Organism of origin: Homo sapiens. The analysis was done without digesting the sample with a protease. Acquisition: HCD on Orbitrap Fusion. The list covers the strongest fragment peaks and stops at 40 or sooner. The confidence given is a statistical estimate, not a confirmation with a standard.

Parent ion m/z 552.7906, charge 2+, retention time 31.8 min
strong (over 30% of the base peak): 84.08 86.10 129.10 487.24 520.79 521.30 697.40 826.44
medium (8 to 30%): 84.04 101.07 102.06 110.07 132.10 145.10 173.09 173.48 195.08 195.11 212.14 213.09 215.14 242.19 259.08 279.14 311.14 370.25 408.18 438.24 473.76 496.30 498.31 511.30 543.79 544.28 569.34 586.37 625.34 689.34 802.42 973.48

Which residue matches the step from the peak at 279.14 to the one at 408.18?
Observed difference: 129.04. Matching residue: glutamate (E). Residue mass: 129.04.

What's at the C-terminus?
Leucine or isoleucine, i.e. L/I.

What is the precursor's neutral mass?
A neutral mass of 1103.567 Da follows from (m/z − 1.00728) × 2.

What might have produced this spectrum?
#1 KLQQAQEM[+15.9949]L (0.99)

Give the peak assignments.
84.08 [Imm-K-NH3], 86.10 [Imm-L/I], 487.24 [b_8²⁺], 826.44 [b_7], 520.79 [precursor-CH4SO²⁺], 697.40 [b_6], 569.34 [b_5], 279.14 [y_2], 215.14 [y_2-CH4SO], 84.04 [Imm-E-H2O], 370.25 [b_3], 101.07 [Imm-Q], 543.79 [precursor-H2O²⁺], 973.48 [b_8], 132.10 [y_1], 498.31 [b_4], 408.18 [y_3], 242.19 [b_2], 102.06 [Imm-E], 544.28 [precursor-NH3²⁺]

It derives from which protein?
Alpha-taxilin (TXLNA, P40222), residues 340 to 348.

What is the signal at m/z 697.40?
The peak at m/z 697.40 belongs to b_6, i.e. the first 6 residues (KLQQAQ), charge 1+.

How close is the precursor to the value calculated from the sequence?
The m/z calculates to 552.7895, so the error is +1.9 ppm.

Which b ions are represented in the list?
b2, b3, b4, b5, b6, b7 and b8.